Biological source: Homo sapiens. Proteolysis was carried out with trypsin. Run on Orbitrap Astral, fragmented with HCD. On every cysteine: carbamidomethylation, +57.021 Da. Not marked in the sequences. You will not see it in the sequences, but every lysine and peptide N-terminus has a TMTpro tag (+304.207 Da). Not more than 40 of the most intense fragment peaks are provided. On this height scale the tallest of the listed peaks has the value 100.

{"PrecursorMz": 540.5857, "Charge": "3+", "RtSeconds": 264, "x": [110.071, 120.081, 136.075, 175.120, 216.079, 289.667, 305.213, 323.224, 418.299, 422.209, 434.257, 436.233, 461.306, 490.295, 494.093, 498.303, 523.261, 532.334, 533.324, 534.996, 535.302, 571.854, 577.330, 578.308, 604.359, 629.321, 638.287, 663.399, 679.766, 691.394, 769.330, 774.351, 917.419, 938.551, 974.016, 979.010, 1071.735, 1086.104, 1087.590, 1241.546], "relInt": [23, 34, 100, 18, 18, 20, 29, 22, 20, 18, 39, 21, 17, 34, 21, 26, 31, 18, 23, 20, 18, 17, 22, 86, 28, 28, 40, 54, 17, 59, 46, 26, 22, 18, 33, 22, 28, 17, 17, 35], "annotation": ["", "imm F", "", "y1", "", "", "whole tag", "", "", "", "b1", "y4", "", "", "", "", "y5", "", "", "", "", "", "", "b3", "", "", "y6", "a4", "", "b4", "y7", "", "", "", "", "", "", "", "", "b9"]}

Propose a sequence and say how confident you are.
  ESGICMDSGGFR, probability 0.99

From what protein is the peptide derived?
Secernin-2 (SCRN2, Q96FV2), residues 273 to 284.

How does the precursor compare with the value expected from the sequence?
The theoretical m/z is 540.5874, which gives an error of -3.2 ppm.

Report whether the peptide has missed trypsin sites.
Zero missed sites.

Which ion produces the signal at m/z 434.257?
m/z 434.257: b1, the first residue (E), charge 1+.